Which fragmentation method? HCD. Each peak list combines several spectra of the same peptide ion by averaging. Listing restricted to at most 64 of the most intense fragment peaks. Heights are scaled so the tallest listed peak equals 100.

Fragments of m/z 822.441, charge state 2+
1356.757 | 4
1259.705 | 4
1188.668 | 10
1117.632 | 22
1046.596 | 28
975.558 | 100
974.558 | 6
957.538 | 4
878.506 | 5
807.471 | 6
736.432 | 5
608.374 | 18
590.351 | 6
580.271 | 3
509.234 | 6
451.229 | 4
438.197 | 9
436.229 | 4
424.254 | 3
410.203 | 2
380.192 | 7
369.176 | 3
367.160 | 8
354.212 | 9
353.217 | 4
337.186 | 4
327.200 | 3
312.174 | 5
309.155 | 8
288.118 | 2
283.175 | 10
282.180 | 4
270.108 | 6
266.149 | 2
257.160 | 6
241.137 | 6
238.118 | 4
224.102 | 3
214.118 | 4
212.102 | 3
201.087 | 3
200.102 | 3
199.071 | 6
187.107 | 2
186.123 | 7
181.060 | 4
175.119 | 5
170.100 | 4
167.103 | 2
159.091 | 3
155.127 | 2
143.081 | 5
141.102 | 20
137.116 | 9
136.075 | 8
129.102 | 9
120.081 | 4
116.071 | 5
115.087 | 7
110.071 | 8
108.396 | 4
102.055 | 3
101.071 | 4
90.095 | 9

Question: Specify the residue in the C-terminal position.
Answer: Arginine, R.

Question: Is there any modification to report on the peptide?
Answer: Yes, specifically a heavy SILAC label on R18.

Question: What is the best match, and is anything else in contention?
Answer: ESAPAAAAPAAQPALAAR[Label:13C(6)15N(4)]
P(correct): 0.99

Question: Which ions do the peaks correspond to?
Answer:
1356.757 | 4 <y(15)+>
1259.705 | 4 <y(14)+>
1188.668 | 10 <y(13)+>
1117.632 | 22 <y(12)+>
1046.596 | 28 <y(11)+>
975.558 | 100 <y(10)+>
974.558 | 6 <unassigned>
957.538 | 4 <unassigned>
878.506 | 5 <y(9)+>
807.471 | 6 <y(8)+>
736.432 | 5 <y(7)+>
608.374 | 18 <y(6)+>
590.351 | 6 <unassigned>
580.271 | 3 <b(7)-H2O+>
509.234 | 6 <b(6)-H2O+>
451.229 | 4 <unassigned>
438.197 | 9 <b(5)-H2O+>
436.229 | 4 <unassigned>
424.254 | 3 <internal PALAA>
410.203 | 2 <unassigned>
380.192 | 7 <unassigned>
369.176 | 3 <unassigned>
367.160 | 8 <b(4)-H2O+>
354.212 | 9 <unassigned>
353.217 | 4 <internal PALA>
337.186 | 4 <unassigned>
327.200 | 3 <y(3)+>
312.174 | 5 <unassigned>
309.155 | 8 <unassigned>
288.118 | 2 <b(3)+>
283.175 | 10 <unassigned>
282.180 | 4 <internal PAL>
270.108 | 6 <b(3)-H2O+>
266.149 | 2 <unassigned>
257.160 | 6 <unassigned>
241.137 | 6 <unassigned>
238.118 | 4 <unassigned>
224.102 | 3 <unassigned>
214.118 | 4 <internal AAA>
212.102 | 3 <unassigned>
201.087 | 3 <unassigned>
200.102 | 3 <internal AQ>
199.071 | 6 <b(2)-H2O+>
187.107 | 2 <unassigned>
186.123 | 7 <unassigned>
181.060 | 4 <unassigned>
175.119 | 5 <unassigned>
170.100 | 4 <unassigned>
167.103 | 2 <unassigned>
159.091 | 3 <unassigned>
155.127 | 2 <unassigned>
143.081 | 5 <internal AA>
141.102 | 20 <unassigned>
137.116 | 9 <unassigned>
136.075 | 8 <unassigned>
129.102 | 9 <unassigned>
120.081 | 4 <unassigned>
116.071 | 5 <unassigned>
115.087 | 7 <internal AA-CO>
110.071 | 8 <unassigned>
108.396 | 4 <unassigned>
102.055 | 3 <a(1)+>
101.071 | 4 <immonium Q>
90.095 | 9 <unassigned>

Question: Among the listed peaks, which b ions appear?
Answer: b3.

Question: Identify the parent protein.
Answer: Dihydrolipoyllysine-residue succinyltransferase component of 2-oxoglutarate dehydrogenase complex (sucB, P0AFG6), residues 157 to 174.